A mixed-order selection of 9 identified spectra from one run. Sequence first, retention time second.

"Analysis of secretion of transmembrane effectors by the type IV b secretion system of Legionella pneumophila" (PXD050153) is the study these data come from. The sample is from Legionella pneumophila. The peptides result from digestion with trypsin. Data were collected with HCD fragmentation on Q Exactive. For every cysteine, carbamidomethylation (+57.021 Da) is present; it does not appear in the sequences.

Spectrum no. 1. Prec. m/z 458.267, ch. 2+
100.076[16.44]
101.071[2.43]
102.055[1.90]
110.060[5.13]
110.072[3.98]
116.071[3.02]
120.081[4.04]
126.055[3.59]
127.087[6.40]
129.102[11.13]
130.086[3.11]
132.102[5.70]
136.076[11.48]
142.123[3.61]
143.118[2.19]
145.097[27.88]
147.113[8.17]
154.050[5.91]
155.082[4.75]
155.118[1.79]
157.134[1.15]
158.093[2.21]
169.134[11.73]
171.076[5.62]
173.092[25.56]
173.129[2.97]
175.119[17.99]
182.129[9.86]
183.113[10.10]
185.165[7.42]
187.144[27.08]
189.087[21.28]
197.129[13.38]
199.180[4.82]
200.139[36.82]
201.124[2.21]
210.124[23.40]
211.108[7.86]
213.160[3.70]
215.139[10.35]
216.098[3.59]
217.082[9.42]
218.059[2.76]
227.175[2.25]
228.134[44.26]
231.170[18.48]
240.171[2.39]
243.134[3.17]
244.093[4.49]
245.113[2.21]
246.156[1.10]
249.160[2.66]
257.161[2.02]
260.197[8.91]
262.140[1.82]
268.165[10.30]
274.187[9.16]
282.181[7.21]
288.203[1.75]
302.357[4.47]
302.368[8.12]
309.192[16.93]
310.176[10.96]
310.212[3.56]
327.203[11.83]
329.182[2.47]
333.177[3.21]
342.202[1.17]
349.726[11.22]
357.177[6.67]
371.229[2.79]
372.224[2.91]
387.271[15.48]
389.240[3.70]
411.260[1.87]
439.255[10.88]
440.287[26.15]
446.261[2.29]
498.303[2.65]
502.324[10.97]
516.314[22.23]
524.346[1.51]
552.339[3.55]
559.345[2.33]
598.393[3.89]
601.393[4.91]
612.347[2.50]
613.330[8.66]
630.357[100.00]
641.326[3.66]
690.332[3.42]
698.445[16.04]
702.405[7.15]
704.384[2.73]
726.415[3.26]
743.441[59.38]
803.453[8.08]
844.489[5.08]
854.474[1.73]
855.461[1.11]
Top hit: ATINQ[Deamidated]LVR, probability 0.99
Fragment assignments:
a2 145.10
b2-H2O 155.08
y1-NH3 158.09
b2 173.09
y1 175.12
y2-NH3 257.16
b3-H2O 268.17
y2 274.19
int. TIN 329.18
int. Q[Deamidated]LV 342.20
int. INQ[Deamidated] 357.18
y6²⁺ 372.22
y3 387.27
y4-H2O 498.30
y4 516.31
y5-NH3 613.33
y5 630.36
y6-NH3 726.42
y6 743.44
y7 844.49
RT: 23.5 min

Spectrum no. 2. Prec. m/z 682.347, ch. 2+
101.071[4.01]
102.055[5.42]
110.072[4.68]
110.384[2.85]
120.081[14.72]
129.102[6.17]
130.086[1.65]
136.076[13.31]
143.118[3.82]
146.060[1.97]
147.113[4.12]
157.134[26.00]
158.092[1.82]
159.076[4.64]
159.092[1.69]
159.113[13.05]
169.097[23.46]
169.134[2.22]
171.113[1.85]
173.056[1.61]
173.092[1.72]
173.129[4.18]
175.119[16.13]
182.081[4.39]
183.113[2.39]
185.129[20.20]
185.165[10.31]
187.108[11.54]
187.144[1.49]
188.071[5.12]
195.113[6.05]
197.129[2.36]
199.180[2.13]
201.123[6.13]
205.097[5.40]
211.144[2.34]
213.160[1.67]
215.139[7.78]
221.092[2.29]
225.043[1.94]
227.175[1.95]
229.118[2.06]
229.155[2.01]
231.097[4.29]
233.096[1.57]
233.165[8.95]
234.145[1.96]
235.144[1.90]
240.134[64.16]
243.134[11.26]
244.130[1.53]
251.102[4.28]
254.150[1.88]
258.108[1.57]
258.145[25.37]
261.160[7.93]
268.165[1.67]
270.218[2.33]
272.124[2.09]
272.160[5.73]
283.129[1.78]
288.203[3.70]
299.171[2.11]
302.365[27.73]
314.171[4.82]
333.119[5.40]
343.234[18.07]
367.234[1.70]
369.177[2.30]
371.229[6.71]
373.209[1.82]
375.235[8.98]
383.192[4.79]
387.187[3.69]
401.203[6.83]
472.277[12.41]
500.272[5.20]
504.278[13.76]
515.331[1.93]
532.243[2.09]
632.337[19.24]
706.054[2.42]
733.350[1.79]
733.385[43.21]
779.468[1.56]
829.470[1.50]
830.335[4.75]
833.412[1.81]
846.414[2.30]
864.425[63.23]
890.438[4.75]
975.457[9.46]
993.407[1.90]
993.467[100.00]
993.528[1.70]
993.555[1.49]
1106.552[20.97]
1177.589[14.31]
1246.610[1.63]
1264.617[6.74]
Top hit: VSAIEMTQQ[Deamidated]SLR, probability 0.98
Fragment assignments:
immonium Q 101.07
immonium E 102.06
int. AI-CO 157.13
y1-NH3 158.09
int. SA 159.08
a2 159.11
b2-H2O 169.10
int. SL-CO 173.13
y1 175.12
int. SL-H2O 183.11
int. AI 185.13
b2 187.11
int. SL 201.12
int. IE-CO 215.14
int. MT 233.10
b3-H2O 240.13
int. IE 243.13
int. SAI-H2O 254.15
int. QQ[Deamidated] 258.11
b3 258.15
int. SAI 272.16
y2 288.20
int. AIE 314.17
a4 343.23
b4 371.23
y3 375.24
int. SAIE 401.20
a5 472.28
b5 500.27
y4 504.28
y5 632.34
y6 733.39
y7-H2O 846.41
y7 864.43
y8-H2O 975.46
y8 993.47
y9 1106.55
y10 1177.59
y11-H2O 1246.61
y11 1264.62
RT: 29.0 min

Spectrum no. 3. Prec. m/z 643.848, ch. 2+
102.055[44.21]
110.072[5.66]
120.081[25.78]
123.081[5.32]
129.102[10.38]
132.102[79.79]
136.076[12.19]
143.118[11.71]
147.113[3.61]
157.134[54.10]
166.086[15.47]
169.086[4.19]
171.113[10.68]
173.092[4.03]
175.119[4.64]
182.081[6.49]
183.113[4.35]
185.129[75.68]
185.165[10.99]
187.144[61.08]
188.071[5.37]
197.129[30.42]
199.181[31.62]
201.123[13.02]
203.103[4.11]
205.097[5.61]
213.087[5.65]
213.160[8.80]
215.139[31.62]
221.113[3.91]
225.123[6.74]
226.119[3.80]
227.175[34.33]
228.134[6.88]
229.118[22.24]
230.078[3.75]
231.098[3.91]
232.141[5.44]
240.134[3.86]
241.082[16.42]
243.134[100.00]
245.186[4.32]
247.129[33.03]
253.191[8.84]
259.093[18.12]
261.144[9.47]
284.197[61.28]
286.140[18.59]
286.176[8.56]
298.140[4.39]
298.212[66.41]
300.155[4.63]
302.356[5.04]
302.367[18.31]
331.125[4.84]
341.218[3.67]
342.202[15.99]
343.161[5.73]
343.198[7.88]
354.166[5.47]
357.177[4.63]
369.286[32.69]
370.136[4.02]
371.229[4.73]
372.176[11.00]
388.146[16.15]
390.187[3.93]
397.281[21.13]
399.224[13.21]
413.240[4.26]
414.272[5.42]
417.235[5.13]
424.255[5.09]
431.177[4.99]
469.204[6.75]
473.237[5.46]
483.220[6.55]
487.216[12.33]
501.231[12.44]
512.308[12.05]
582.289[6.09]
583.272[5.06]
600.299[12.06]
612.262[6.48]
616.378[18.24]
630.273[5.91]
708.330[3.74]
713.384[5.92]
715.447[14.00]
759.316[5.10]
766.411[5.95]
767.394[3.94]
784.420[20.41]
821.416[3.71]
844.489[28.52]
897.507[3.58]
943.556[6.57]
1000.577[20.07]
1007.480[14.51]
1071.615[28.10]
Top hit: AILVGTNDIEEL, probability 0.99
Fragment assignments:
immonium E 102.06
y1 132.10
a2 157.13
b2 185.13
y2-H2O 243.13
y2 261.14
b3 298.21
int. TND 331.13
int. NDI 343.16
a4 369.29
int. LVGT 371.23
y3-H2O 372.18
int. GTND 388.15
y3 390.19
b4 397.28
b8-H2O 766.41
b8-NH3 767.39
b8 784.42
b9 897.51
RT: 43.8 min

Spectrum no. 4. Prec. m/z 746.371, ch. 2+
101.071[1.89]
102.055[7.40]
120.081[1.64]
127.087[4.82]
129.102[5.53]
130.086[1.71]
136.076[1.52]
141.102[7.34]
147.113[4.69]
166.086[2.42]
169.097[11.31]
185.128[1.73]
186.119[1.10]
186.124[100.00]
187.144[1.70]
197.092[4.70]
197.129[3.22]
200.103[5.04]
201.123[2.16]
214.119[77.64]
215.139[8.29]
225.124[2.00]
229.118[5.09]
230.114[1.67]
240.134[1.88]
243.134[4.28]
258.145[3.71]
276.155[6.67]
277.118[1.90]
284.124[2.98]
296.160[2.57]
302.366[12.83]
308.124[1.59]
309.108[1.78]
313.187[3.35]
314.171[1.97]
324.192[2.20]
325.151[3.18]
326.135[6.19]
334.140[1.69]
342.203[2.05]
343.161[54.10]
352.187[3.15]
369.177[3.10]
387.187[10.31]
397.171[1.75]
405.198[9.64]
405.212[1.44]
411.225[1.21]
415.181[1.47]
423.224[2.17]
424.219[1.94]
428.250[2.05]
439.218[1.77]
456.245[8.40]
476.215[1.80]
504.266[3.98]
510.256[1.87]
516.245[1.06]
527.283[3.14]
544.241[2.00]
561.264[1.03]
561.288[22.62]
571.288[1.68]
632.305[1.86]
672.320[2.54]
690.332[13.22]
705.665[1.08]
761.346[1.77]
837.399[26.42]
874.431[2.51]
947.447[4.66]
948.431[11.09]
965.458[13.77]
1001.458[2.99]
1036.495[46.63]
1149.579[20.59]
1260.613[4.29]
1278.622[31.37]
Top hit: NVEIAQFEGVEEK, probability 0.99
Fragment assignments:
immonium Q 101.07
immonium E 102.06
immonium F 120.08
y1-H2O 129.10
y1-NH3 130.09
y1 147.11
int. IA 185.13
a2 186.12
b2-NH3 197.09
int. AQ 200.10
int. VE-CO 201.12
b2 214.12
int. EI-CO 215.14
int. EI-H2O 225.12
int. VE 229.12
int. EI 243.13
y2-H2O 258.15
y2 276.16
int. FE 277.12
int. EIA-H2O 296.16
int. IAQ 313.19
int. EIA 314.17
int. VEI-H2O 324.19
b3-H2O 325.15
b3-NH3 326.14
int. FEG 334.14
int. VEI 342.20
b3 343.16
y3-H2O 387.19
y3 405.20
int. EGVE 415.18
a4 428.25
b4-NH3 439.22
b4 456.25
int. AQFE 476.22
y4 504.27
b5-NH3 510.26
b5 527.28
y5 561.29
y6-H2O 672.32
y6 690.33
y7 837.40
y8-H2O 947.45
y8-NH3 948.43
y8 965.46
y9 1036.50
y10 1149.58
y11-H2O 1260.61
y11 1278.62
RT: 30.5 min

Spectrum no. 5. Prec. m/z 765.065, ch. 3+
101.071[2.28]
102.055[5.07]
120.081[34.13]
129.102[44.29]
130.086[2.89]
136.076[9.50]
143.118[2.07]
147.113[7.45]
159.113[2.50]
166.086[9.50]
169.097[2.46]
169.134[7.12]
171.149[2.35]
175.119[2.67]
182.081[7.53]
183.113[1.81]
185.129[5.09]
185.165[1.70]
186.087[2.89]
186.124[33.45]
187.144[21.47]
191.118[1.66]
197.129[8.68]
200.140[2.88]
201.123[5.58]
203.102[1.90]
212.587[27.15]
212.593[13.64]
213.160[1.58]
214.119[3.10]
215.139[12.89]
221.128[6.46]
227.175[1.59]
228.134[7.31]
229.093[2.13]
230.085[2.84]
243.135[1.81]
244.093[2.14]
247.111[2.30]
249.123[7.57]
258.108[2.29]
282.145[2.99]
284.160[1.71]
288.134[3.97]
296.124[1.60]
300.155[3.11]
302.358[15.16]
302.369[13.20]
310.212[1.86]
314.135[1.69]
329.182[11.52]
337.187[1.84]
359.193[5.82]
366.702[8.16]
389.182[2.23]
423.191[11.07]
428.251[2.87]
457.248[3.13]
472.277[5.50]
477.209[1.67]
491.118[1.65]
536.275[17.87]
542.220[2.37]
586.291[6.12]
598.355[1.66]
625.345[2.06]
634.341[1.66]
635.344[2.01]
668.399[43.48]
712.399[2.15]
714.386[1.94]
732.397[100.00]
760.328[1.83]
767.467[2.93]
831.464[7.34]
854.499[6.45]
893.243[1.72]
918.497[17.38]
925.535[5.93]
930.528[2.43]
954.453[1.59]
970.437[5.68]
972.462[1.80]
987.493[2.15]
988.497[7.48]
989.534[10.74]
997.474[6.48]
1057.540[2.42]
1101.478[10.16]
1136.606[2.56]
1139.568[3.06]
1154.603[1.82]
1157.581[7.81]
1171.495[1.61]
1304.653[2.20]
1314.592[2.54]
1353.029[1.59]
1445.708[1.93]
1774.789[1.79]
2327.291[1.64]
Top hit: GKPTTINNTETFASVPVIM[Oxidation]EK, probability 0.99
Fragment assignments:
immonium E 102.06
immonium F 120.08
y1-H2O 129.10
y1-NH3 130.09
y1 147.11
b2-NH3 169.10
b2 186.12
int. PTT-H2O 282.15
int. SVP 284.16
int. PTT 300.16
int. PVI 310.21
int. TIN 329.18
y3-CH4SO 359.19
y6²⁺ 366.70
y3 423.19
int. KPTT 428.25
int. PVIM[Oxidation] 457.25
y4-CH4SO 472.28
y4 536.28
int. PVIM[Oxidation]E 586.29
b6 598.36
y5 635.34
y6-CH4SO 668.40
b7 712.40
y6-H2O 714.39
y6 732.40
y7-CH4SO 767.47
y7 831.46
y8-CH4SO 854.50
y8 918.50
y9-CH4SO 925.54
y9 989.53
y10 1136.61
b11-H2O 1139.57
b11 1157.58
b12 1304.65
RT: 30.5 min

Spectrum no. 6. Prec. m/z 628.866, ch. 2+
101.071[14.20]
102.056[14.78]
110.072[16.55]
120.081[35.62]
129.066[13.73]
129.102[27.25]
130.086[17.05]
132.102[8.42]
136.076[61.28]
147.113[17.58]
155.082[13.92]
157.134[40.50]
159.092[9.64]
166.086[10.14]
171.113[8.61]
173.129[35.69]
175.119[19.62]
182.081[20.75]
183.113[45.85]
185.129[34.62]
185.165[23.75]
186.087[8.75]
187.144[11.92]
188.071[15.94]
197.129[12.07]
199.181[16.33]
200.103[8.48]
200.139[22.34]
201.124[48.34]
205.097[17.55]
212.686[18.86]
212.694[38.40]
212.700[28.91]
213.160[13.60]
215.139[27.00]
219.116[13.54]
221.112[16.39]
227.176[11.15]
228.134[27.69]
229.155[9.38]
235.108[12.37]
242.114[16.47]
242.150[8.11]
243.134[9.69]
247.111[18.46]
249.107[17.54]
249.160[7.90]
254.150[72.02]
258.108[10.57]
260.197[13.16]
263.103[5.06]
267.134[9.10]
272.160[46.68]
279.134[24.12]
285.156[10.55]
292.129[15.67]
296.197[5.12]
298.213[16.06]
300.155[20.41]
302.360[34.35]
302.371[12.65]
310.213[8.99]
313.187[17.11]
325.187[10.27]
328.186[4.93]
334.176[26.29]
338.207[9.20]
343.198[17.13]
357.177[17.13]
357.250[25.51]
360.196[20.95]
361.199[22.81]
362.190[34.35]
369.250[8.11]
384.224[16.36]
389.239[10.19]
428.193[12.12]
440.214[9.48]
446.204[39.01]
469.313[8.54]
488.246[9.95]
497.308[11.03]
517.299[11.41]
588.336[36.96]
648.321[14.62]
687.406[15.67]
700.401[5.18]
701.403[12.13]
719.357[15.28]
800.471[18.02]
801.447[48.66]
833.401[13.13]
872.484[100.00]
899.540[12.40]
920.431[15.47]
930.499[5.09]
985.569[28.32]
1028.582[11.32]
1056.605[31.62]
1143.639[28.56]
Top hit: ISAIANVAQELK, probability 0.99
Fragment assignments:
immonium Q 101.07
immonium E 102.06
y1-H2O 129.10
y1-NH3 130.09
y1 147.11
a2 173.13
b2-H2O 183.11
b2 201.12
b3-H2O 254.15
y2 260.20
b3 272.16
int. ANV 285.16
int. SAIA 343.20
y3 389.24
y4 517.30
y5 588.34
y6 687.41
y7 801.45
y8 872.48
y9 985.57
y10 1056.61
y11 1143.64
RT: 33.7 min

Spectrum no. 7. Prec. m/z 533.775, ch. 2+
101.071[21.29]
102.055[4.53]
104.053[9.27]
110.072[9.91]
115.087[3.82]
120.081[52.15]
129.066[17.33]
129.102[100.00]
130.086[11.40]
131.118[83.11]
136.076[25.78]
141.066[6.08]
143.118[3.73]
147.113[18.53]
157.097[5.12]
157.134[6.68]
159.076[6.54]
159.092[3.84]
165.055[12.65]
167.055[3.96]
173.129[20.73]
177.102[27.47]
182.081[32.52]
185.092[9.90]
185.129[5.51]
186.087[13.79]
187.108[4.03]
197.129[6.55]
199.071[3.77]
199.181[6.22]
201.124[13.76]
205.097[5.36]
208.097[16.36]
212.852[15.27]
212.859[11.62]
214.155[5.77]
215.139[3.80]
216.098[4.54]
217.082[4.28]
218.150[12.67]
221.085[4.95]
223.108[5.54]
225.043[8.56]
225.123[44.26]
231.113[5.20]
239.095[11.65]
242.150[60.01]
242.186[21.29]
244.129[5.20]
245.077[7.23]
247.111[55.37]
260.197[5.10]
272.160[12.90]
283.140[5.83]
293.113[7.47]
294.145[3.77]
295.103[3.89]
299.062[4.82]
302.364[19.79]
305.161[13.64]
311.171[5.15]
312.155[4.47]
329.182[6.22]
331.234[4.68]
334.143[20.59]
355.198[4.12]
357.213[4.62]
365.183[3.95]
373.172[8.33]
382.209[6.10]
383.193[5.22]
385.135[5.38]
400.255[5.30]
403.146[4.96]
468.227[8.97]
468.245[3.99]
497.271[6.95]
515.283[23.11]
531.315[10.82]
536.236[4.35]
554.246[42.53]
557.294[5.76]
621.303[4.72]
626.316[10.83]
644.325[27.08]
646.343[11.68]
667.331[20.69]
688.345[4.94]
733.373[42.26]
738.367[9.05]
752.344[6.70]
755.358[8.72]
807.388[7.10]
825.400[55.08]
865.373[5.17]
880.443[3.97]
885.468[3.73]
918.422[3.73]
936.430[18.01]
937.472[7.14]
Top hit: LQSALKDEY, probability 0.99
Fragment assignments:
immonium Q 101.07
immonium E 102.06
immonium Y 136.08
y1 182.08
a2 214.16
b2-NH3 225.12
b2 242.15
int. SAL 272.16
y2-H2O 293.11
b3-H2O 311.17
b3-NH3 312.16
b3 329.18
int. LKD 357.21
int. KDE 373.17
b4-H2O 382.21
b4-NH3 383.19
int. SALK 400.26
y8-H2O²⁺ 468.23
y4-H2O 536.24
y4 554.25
y5 667.33
y6 738.37
y7-H2O 807.39
y7 825.40
b8 885.47
y8-NH3 936.43
RT: 19.1 min

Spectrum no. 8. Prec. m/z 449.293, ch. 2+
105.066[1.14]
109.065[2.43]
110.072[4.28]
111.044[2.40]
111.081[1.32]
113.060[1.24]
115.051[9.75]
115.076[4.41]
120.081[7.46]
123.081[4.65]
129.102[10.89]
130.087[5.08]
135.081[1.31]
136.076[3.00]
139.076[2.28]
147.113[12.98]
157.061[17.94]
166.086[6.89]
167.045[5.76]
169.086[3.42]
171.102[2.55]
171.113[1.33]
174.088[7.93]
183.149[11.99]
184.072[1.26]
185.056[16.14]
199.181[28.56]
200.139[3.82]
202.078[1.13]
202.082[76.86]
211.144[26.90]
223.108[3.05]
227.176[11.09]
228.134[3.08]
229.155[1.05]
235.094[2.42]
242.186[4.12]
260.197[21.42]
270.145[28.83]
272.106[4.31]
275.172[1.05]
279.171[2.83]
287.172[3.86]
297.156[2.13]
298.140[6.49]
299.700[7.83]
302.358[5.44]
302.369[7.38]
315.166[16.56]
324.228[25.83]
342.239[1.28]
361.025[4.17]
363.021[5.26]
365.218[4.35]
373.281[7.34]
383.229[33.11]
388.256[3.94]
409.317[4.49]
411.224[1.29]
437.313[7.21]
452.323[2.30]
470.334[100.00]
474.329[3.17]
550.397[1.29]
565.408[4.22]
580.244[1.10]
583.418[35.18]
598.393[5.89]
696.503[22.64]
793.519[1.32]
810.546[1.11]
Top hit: SNIIPLLK, probability 0.99
Fragment assignments:
y1-H2O 129.10
y1-NH3 130.09
y1 147.11
a2 174.09
int. IP-CO 183.15
b2-H2O 184.07
b2-NH3 185.06
int. II-CO 199.18
int. NI-CO 200.14
b2 202.08
int. IP 211.14
int. II 227.18
int. NI 228.13
y2-H2O 242.19
y2 260.20
a3 287.17
b3-H2O 297.16
b3-NH3 298.14
b3 315.17
int. IIP 324.23
y3 373.28
b4-NH3 411.22
int. IIPL 437.31
y4-H2O 452.32
y4 470.33
y5 583.42
y6 696.50
y7-NH3 793.52
y7 810.55
RT: 36.2 min

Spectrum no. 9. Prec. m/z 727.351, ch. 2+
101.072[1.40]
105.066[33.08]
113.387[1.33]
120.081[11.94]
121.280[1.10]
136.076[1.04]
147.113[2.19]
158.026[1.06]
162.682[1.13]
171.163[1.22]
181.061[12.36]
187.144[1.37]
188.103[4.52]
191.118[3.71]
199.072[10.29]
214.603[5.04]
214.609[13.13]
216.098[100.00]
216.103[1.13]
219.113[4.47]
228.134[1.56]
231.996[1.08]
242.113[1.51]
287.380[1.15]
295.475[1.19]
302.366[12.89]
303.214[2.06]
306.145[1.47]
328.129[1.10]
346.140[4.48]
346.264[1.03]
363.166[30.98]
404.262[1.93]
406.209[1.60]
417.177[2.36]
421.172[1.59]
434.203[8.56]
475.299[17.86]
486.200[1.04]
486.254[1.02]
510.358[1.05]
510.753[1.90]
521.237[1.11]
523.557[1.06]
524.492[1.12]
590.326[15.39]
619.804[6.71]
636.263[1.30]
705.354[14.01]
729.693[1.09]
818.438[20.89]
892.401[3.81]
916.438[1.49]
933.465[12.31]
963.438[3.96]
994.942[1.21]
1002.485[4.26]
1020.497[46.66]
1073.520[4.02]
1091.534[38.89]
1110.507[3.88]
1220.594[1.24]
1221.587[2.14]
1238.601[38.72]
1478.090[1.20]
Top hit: SQFASDLDDATRK, probability 0.99
Fragment assignments:
immonium Q 101.07
immonium F 120.08
y1 147.11
a2 188.10
int. FA-CO 191.12
b2-NH3 199.07
b2 216.10
int. FA 219.11
y2 303.21
int. FAS 306.15
b3-NH3 346.14
b3 363.17
y3 404.26
a4 406.21
b4-NH3 417.18
int. FASD 421.17
b4 434.20
y4 475.30
y9²⁺ 510.75
b5 521.24
y5 590.33
y11²⁺ 619.80
b6 636.26
y6 705.35
y7 818.44
y8-NH3 916.44
y8 933.47
y9-H2O 1002.49
y9 1020.50
y10-H2O 1073.52
y10 1091.53
y11-H2O 1220.59
y11 1238.60
RT: 19.7 min